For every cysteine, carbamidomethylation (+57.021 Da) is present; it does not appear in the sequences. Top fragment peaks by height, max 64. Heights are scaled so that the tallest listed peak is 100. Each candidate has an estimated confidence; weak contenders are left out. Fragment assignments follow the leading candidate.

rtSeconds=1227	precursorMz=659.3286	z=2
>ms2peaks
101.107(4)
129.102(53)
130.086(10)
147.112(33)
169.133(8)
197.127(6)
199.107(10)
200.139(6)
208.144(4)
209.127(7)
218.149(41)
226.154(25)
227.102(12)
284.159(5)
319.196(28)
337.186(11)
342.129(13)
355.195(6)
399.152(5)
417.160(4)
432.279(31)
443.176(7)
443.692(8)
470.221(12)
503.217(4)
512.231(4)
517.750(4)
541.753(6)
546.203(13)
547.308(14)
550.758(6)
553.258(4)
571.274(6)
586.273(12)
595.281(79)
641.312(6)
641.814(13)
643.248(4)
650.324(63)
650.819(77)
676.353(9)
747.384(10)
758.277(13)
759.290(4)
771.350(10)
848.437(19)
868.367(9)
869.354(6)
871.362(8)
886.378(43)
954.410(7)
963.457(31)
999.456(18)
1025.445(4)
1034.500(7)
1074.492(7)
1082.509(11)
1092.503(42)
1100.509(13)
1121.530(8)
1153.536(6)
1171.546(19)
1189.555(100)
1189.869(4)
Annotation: {"a1": 101.107, "y1-H2O": 129.102, "y1-NH3": 130.086, "y1": 147.112, "PE-CO internal": 199.107, "y2-H2O": 200.139, "b2-H2O": 208.144, "b2-NH3": 209.127, "y2": 218.149, "b2": 226.154, "PE internal": 227.102, "y3": 319.196, "b3-H2O": 337.186, "PED internal": 342.129, "b3": 355.195, "EDTA internal": 417.160, "y4": 432.279, "PEDT internal": 443.176, "b8++": 443.692, "b4": 470.221, "b10-H2O++": 541.753, "y5": 547.308, "b10++": 550.758, "b5-H2O": 553.258, "b5": 571.274, "b11++": 586.273, "y11++": 595.281, "precursor-H2O++": 650.324, "precursor-NH3++": 650.819, "y6": 676.353, "y7": 747.384, "b7": 771.350, "y8": 848.437, "b8-H2O": 868.367, "b8-NH3": 869.354, "b8": 886.378, "y9": 963.457, "b9": 999.456, "y10-H2O": 1074.492, "y10": 1092.503, "b10": 1100.509, "b11-H2O": 1153.536, "b11": 1171.546, "y11": 1189.555}
Candidate: KPEDTAEDLTAK
Certainty: very high, 99%
Matched intensity: 87%

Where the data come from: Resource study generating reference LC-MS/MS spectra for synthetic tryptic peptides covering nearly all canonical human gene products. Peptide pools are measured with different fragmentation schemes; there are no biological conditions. Conditions of this sample: run type: standard. Frag. method: HCD. The sample consists of synthetic peptides.